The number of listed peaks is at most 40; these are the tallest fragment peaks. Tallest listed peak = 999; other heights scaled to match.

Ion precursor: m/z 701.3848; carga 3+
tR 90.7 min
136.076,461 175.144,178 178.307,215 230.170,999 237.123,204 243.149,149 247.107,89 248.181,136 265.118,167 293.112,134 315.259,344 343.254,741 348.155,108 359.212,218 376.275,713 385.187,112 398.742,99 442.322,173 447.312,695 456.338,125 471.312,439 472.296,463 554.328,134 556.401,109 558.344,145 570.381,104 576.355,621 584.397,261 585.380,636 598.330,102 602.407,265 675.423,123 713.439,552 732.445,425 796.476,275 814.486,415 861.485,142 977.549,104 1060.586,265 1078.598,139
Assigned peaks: 376.275 y1 +K[TMT6plex], 447.312 y2 +A, 576.355 y3 +E, 675.423 y4 +V, 732.445 y5 +G, 861.485 y6 +E, 359.212 b1 +[TMT6plex]-E, 472.296 b2 +L, 585.380 b3 +I, 713.439 b4 +Q, 814.486 b5 +T, 977.549 b6 +Y, 1078.598 b7 +T, 558.344 y3-H2O, 796.476 b5-H2O, 1060.586 b7-H2O, 237.123 int TY-CO, 247.107 int TY-H2O, 265.118 int TY, 293.112 int YE, 136.076 imm Y, 230.170 cleaved tag
Peptide call: [TMT6plex]-ELIQTYTYEGVEAK[TMT6plex]
Chance of being right: 0.99
Theoretical neutral mass: 2101.1349 Da; Precursor error: -1.1 ppm; Matched intensity: 68%; Cleavages seen: 13 of 13; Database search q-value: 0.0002; Species: Mus musculus; Precursor neutral mass: 2101.133 Da; Peptide ends: one end was not made by the enzyme; Order not fixed by the main ion series: none

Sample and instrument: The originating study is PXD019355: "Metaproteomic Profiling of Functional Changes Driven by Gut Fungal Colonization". The sample was sourced from Mus musculus. Sample conditions: material: jejunal tissue. The protease here was trypsin. Fragmentation was carried out by HCD, with Orbitrap Fusion Lumos as the instrument.